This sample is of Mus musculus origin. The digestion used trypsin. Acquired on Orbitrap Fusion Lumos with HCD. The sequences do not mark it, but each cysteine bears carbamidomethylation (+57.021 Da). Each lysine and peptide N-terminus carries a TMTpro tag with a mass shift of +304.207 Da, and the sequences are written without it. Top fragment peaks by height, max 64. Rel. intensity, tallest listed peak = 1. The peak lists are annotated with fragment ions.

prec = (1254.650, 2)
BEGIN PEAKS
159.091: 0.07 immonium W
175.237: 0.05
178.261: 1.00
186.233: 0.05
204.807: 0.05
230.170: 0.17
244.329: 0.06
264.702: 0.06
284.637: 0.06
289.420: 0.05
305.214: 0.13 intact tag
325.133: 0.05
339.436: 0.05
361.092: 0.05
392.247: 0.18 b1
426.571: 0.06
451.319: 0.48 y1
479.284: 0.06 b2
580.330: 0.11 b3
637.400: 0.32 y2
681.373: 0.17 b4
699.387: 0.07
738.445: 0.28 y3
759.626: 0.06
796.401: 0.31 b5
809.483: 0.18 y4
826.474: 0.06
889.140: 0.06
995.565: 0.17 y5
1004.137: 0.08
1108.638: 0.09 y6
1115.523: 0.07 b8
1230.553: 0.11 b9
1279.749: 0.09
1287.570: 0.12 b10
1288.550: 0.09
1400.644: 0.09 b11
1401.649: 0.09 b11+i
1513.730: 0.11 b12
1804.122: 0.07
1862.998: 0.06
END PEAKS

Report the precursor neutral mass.
2507.285 Da, found by subtracting 1.00728 from the m/z and multiplying the difference by 2.

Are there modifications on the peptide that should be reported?
Yes, report deamidation on N5.

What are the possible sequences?
#1 SSTTN(deam)GFDDGIIWATWK (99%)

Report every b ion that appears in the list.
b1, b2, b3, b4, b5, b8, b9, b10, b11 and b12.

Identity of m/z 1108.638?
m/z 1108.638 is y6: the last 6 residues (IWATWK), charge 1+.

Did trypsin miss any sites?
No site was missed.